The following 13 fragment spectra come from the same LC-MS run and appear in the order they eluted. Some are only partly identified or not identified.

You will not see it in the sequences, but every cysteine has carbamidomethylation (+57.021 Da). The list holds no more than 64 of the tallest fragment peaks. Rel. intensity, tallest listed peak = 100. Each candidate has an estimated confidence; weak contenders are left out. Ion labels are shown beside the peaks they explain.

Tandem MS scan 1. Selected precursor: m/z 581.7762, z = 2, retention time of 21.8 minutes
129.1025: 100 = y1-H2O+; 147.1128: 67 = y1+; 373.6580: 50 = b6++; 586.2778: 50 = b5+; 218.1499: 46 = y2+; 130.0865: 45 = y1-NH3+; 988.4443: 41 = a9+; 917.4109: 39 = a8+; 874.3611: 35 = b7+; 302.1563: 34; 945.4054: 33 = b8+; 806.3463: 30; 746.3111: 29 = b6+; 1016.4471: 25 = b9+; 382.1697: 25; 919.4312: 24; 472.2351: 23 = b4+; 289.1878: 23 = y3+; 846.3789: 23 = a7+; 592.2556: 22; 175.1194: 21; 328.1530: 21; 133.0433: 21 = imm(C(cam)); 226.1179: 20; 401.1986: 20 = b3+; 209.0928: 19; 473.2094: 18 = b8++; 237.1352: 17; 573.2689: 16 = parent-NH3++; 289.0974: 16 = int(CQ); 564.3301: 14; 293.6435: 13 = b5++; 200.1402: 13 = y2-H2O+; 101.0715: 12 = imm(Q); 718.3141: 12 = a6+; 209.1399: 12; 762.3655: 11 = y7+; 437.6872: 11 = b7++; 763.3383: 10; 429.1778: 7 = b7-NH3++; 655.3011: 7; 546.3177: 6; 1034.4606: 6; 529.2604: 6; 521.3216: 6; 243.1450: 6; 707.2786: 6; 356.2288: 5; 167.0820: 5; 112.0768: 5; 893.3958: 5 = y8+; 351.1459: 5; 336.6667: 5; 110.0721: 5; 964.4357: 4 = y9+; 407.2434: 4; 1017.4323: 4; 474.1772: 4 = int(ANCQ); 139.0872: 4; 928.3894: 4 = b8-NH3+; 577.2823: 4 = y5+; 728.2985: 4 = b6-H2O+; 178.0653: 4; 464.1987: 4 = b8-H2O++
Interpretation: (ac)-RAMANCQAAK - 90%
Calculated monoisotopic mass: 1161.5383 Da
Precursor error: -0.4 ppm

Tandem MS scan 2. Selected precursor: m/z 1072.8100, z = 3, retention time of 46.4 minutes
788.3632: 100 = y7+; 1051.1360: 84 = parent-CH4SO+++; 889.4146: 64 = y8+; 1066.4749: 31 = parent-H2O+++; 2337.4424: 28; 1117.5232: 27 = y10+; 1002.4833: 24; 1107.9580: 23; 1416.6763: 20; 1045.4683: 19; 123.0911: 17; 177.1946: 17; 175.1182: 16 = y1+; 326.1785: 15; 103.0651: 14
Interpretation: ESDRPVAVTMCIGPEGDM(ox)HDITPGECAVR with an M+1 precursor - 35% / ESDRPVAVTM(ox)CIGPEGDMHDITPGECAVR with an M+1 precursor - 25%

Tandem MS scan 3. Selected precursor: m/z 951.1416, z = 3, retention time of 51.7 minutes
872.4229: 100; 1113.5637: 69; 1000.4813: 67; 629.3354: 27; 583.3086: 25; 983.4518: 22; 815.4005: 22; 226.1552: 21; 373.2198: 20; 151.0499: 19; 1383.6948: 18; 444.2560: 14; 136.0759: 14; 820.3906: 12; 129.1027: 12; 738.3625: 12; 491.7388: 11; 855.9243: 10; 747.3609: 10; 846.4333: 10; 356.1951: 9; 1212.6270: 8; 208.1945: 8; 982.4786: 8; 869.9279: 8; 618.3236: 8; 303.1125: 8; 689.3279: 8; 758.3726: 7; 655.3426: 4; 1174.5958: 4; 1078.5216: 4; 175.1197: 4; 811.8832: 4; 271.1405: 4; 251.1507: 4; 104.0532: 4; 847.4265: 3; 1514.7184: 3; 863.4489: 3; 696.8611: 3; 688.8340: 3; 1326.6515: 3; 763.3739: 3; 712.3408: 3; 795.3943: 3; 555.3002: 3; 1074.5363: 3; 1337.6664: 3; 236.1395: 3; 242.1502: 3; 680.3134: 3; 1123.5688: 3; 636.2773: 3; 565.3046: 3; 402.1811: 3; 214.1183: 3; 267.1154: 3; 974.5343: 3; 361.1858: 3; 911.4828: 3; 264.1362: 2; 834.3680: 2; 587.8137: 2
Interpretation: none found

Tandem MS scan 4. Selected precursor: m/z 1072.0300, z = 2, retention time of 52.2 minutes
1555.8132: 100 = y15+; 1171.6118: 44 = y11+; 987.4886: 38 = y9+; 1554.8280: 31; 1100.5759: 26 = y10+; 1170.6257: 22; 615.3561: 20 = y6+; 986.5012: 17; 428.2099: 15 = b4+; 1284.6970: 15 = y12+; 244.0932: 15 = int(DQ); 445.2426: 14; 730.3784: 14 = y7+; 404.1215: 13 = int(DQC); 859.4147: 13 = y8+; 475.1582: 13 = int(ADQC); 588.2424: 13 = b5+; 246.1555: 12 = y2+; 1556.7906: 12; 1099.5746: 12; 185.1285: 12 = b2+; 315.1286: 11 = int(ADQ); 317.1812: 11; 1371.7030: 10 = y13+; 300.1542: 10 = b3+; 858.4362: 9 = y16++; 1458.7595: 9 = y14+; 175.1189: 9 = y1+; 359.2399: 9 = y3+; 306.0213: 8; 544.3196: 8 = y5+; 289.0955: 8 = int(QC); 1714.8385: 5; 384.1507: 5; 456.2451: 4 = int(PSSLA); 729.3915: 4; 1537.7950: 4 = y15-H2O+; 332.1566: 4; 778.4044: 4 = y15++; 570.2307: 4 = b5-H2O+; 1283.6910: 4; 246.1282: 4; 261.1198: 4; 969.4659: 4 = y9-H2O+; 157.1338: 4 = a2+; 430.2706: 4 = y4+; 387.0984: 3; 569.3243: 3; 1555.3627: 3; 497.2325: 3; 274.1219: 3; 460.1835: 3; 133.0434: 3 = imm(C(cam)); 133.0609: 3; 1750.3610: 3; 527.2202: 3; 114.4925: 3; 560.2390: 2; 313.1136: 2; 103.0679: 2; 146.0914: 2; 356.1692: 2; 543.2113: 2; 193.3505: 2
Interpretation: IADQCPSSLAIQEN(deam)ANALAR - 90% / IADQCPSSLAIQ(deam)ENANALAR - 5%
Calculated monoisotopic mass: 2142.0375 Da
Precursor error: +3.7 ppm

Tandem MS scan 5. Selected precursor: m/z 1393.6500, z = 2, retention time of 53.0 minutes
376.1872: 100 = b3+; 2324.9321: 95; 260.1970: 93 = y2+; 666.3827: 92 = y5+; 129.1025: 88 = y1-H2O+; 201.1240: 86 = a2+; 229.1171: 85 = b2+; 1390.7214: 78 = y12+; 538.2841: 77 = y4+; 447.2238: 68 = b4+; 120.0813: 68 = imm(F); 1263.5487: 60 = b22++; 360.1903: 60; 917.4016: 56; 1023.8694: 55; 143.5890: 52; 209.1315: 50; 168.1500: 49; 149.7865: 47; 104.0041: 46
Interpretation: DIFAMDDKSENEPIENEAAKYDLK with an M+1 precursor - 90%
Calculated monoisotopic mass: 2784.2800 Da

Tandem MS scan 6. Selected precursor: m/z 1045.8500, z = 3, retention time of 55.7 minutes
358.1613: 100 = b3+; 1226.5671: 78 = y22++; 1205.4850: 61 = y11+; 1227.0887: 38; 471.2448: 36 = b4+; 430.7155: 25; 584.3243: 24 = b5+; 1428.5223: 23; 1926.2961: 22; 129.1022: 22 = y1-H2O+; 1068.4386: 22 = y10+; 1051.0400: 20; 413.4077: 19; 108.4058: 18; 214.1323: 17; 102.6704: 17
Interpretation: LEDLIVKDGLTDVYNKIHMGSCAENTAK with an M+1 precursor - 55% / LEDLIVKDGLTDVYN(deam)KIHMGSCAENTAK - 5%

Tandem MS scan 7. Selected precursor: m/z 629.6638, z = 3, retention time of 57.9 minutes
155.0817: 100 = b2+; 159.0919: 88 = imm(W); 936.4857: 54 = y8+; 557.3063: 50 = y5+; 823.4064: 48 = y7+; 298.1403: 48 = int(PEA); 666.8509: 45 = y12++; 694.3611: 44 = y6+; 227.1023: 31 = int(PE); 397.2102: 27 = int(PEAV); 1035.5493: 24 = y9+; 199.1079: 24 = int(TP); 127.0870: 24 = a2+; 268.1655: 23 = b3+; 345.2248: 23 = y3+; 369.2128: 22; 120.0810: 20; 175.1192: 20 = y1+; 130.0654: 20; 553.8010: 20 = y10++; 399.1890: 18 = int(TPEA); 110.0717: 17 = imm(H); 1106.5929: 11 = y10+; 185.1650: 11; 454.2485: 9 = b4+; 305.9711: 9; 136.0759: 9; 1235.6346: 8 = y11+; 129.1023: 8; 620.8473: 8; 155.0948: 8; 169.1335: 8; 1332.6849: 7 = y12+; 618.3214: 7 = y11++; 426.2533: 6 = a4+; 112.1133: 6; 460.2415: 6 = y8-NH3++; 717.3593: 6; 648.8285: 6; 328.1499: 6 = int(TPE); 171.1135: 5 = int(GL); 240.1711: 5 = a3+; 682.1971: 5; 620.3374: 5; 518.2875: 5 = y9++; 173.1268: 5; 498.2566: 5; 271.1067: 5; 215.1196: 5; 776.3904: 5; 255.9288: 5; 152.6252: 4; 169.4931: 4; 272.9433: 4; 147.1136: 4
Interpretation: (+26)-AGLWTPEAVIEHPDAVR - 85%
Calculated monoisotopic mass: 1885.9686 Da
Precursor error: +0.5 ppm

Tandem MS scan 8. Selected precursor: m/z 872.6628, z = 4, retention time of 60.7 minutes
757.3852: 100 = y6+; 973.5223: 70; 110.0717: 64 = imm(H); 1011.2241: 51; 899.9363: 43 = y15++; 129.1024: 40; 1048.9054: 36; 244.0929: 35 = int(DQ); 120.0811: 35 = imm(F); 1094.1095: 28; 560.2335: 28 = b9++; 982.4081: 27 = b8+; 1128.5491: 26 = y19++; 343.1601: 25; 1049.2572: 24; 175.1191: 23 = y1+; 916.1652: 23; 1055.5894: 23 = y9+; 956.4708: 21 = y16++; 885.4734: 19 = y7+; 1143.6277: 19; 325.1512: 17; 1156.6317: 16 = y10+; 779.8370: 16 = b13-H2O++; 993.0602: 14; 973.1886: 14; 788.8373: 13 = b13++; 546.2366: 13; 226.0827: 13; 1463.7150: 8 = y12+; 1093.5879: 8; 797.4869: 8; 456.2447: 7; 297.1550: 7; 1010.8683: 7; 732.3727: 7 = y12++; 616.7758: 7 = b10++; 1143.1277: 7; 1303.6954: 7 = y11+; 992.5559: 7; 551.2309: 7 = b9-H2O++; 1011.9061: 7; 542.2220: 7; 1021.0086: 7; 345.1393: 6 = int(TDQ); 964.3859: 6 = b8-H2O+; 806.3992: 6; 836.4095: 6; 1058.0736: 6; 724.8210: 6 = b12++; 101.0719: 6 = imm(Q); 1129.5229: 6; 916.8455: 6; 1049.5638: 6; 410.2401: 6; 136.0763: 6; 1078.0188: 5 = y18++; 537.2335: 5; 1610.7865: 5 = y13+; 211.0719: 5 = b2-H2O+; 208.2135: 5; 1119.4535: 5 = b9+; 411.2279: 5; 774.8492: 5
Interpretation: (ac)-EGSTHNWQHITDQIGMFCFTGLKPEQVER - 55%

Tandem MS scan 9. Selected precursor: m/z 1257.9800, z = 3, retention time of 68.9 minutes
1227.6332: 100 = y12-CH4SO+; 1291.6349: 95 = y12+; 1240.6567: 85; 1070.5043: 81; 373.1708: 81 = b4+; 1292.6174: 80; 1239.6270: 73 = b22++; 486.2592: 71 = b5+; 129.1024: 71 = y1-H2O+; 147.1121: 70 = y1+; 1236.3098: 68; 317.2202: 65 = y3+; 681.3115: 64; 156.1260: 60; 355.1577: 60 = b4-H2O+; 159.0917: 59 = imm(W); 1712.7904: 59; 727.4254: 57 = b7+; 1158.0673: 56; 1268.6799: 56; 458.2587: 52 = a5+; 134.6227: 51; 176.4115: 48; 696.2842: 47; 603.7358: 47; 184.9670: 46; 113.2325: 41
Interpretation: LGSDIKLEDSLWVSLTDQHVQLPMAM(ox)TAENLAVK with an M+3 precursor - 35% / LGSDIKLEDSLWVSLTDQHVQLPM(ox)AMTAENLAVK with an M+3 precursor - 20%

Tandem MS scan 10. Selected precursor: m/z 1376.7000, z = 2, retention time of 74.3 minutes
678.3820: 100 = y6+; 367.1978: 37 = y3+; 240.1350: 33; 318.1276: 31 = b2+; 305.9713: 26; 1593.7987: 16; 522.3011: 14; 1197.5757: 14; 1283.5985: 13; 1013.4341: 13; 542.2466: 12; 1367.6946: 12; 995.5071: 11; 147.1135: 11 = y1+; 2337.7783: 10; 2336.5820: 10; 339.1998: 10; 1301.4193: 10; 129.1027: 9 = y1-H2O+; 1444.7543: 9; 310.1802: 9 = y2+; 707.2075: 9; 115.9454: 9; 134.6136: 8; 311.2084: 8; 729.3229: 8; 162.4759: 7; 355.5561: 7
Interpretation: MWISSAEHAGLFLVMANVDPTIGYK with an M+2 precursor - 85%
Calculated monoisotopic mass: 2749.3608 Da

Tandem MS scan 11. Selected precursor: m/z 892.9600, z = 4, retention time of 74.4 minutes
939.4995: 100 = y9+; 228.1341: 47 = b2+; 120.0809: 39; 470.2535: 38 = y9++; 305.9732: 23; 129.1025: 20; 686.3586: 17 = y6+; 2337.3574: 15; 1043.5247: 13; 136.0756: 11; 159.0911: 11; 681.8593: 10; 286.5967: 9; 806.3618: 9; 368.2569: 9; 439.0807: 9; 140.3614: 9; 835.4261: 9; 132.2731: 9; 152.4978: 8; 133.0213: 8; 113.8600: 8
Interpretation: LNIGDLQVTKETIEDVEEM(ox)LNNLPGVTSVHSR with an M+2 precursor - 50%

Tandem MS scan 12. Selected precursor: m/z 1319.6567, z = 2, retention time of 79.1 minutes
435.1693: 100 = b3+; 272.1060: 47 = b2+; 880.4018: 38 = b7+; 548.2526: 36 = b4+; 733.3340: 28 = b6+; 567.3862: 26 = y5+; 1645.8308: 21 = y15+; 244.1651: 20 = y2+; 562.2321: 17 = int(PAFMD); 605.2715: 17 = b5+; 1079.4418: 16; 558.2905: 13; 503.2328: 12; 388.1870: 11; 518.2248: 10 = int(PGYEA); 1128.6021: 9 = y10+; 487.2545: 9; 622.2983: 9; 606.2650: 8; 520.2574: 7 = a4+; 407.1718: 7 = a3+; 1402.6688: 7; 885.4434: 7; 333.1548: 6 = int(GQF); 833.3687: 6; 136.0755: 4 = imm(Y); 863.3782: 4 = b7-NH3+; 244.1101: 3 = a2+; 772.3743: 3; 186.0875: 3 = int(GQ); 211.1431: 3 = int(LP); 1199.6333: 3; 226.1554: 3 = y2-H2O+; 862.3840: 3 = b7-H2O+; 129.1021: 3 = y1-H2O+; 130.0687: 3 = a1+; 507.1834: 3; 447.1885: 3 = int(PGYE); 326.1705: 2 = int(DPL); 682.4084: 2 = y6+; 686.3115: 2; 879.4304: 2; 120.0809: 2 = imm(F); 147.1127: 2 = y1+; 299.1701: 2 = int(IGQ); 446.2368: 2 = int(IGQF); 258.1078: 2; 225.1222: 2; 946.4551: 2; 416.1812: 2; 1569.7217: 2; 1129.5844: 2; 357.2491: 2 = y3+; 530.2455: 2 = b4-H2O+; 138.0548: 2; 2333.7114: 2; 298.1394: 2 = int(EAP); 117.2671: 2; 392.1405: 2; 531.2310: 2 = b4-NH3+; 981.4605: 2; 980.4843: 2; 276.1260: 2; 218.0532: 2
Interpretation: (+26)-MNYIGQFLPGYEAPAFMDPLLPK - 90%
Calculated monoisotopic mass: 2637.3011 Da
Precursor error: -0.9 ppm

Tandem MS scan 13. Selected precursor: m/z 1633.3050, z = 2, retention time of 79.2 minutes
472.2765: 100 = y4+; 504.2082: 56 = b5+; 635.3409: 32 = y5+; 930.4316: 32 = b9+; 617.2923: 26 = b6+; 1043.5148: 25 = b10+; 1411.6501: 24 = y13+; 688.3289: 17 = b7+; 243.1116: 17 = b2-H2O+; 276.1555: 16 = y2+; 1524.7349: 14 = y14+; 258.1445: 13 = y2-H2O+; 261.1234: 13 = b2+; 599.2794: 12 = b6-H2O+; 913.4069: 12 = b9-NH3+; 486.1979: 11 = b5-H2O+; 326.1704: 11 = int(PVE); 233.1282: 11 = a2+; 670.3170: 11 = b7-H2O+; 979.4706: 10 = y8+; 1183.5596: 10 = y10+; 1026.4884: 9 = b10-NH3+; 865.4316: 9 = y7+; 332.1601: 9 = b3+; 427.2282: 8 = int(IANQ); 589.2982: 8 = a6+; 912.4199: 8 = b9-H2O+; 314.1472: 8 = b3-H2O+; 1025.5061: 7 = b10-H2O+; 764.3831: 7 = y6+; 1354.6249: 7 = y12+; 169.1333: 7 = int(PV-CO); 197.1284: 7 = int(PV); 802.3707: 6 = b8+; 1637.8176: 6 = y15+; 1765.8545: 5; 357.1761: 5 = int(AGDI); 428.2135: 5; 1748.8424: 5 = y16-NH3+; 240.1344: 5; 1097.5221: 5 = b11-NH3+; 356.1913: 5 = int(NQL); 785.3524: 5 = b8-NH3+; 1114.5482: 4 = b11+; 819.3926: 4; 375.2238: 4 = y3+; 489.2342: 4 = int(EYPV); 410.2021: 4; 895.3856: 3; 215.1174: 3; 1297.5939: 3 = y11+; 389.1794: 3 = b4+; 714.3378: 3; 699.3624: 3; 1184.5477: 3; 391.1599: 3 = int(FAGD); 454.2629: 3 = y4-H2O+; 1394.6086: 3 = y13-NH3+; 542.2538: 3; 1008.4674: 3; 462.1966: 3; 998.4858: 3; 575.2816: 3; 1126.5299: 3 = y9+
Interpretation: (ac)-AFAGDIANQLATDAVQILGGNGFNTEYPVEK - 75%

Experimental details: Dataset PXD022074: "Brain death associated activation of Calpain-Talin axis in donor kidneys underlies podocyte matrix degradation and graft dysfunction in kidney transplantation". The sample originates from Homo sapiens. Sample conditions: run type: fraction series; material: kidney cortex biopsy, pooled; fraction: gel slice 15. The peptides come from proteins digested with trypsin. What were the spectra measured on? Q Exactive HF.